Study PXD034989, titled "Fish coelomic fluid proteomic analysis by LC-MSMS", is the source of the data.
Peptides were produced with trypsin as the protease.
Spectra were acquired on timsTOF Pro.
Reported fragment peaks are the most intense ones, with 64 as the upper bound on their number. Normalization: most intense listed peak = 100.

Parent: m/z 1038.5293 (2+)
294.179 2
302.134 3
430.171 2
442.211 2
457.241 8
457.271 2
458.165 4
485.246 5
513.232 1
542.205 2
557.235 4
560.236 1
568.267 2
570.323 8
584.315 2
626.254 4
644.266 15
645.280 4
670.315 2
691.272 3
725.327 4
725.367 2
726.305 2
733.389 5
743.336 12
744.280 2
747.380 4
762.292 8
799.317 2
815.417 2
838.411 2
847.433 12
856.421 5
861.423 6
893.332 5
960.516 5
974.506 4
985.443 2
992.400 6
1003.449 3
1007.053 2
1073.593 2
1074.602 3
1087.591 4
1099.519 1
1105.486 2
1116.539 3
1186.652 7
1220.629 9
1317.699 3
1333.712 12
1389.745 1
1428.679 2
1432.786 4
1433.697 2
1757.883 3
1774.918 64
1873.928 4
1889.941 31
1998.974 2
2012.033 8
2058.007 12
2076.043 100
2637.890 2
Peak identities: 294.179 (y_2 +FK) | 457.241 (y_3 +Y) | 570.323 (y_4 +L) | 733.389 (y_5 +Y) | 847.433 (y_6 +N) | 960.516 (y_7 +L) | 1073.593 (y_8 +L) | 1220.629 (y_9 +M[Oxidation]) | 1333.712 (y_10 +L) | 1432.786 (y_11 +V) | 1774.918 (y_14 +PNM) | 1889.941 (y_15 +D) | 302.134 (b_3 +SVD) | 513.232 (b_5 +PN) | 644.266 (b_6 +M) | 743.336 (b_7 +V) | 856.421 (b_8 +L) | 1003.449 (b_9 +M[Oxidation]) | 1116.539 (b_10 +L) | 1757.883 (y_14-NH3) | 626.254 (b_6-H2O) | 725.327 (b_7-H2O) | 726.305 (b_7-NH3) | 838.411 (b_8-H2O) | 985.443 (b_9-H2O) | 1099.519 (b_10-NH3) | 2076.043 (prec) | 442.211 (PNMV internal) | 458.165 (DPNM internal) | 1074.602 (y_8 isotope)
Putative peptide: SVDPNMVLM[Oxidation]LLNYLYFK [firm, 99%]
Modifications: oxidation on M9 | Calculated monoisotopic mass: 2075.0472 Da | Error: -1.5 ppm | Matched intensity: 73% | Backbone bonds with an ion: 13 of 16